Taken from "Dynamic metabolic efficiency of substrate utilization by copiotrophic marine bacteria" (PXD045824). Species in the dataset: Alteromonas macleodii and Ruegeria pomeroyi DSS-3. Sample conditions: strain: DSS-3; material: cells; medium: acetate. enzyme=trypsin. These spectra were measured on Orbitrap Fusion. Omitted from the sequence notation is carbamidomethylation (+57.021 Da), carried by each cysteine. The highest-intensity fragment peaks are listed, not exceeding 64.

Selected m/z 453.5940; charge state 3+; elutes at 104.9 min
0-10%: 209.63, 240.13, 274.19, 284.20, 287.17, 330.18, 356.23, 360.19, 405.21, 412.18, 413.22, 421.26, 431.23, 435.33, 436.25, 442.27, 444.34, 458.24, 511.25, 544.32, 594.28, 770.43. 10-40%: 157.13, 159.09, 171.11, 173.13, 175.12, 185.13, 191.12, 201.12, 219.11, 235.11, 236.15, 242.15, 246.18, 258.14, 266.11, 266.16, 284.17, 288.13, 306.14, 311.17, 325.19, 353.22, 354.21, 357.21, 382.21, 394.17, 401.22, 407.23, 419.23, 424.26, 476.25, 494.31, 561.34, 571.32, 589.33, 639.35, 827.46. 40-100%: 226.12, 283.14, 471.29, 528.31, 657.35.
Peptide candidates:
#1 IAFSLGLEGPQVK 99%
Calculated monoisotopic mass: 1357.7606 Da; Mass error: -0.3 ppm; Explained intensity: 69%; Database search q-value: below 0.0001; Source protein: Succinate--CoA ligase [ADP-forming] subunit beta (sucC, Q5LXC4); Protein's organism: Ruegeria pomeroyi; Precursor neutral mass: 1357.760 Da
Annotation: y5 528.31; y6 657.35; internal GPQ 283.14; internal PQ 226.12; y4 471.29; y2 246.18; y6-H2O 639.35; b2 185.13; a2 157.13; y8 827.46; y3-NH3 357.21; internal SL-CO 173.13; internal AFS-H2O 288.13; internal GPQV 382.21; internal LG 171.11; internal SL 201.12; b6-H2O 571.32; y4++ 236.15; internal PQV 325.19; b4-H2O 401.22; internal AF-CO 191.12; internal SLG 258.14; internal FS 235.11; a6 561.34; internal AFS 306.14; b4 419.23; b6 589.33; internal AF 219.11; y7 770.43; internal EGPQ 412.18; internal SLG-H2O 240.13; y3-H2O 356.23; internal LGL 284.20